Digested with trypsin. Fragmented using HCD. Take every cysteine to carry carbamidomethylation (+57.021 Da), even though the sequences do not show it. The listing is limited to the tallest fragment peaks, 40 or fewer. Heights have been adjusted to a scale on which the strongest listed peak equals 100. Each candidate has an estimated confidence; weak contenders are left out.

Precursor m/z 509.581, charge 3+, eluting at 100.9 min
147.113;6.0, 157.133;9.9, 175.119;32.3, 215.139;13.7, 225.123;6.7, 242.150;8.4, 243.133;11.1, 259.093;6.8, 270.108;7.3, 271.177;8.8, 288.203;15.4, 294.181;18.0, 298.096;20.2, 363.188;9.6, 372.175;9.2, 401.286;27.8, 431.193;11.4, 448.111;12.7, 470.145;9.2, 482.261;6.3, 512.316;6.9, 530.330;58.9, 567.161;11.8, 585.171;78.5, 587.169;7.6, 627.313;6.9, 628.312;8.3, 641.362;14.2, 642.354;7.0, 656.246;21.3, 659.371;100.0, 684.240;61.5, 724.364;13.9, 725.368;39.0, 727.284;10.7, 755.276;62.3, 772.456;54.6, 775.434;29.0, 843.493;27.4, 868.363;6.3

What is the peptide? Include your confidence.
HCGDDVALEELIR 99%

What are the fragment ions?
y1 +R: 175.119
y2 +I: 288.203
y3 +L: 401.286
y4 +E: 530.330
y5 +E: 659.371
y6 +L: 772.456
y7 +A: 843.493
b2 +HC: 298.096
b4 +GD: 470.145
b5 +D: 585.171
b6 +V: 684.240
b7 +A: 755.276
b8 +L: 868.363
y2-NH3: 271.177
y4-H2O: 512.316
y5-H2O: 641.362
b5-H2O: 567.161
a6: 656.246
a7: 727.284
internal-LE-CO: 215.139
internal-LE-H2O: 225.123
internal-LE: 243.133
internal-EE: 259.093
internal-LEE: 372.175
internal-CGDD: 448.111

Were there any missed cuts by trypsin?
Missed cleavages: none.

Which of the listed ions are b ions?
b2, b4, b5, b6, b7 and b8.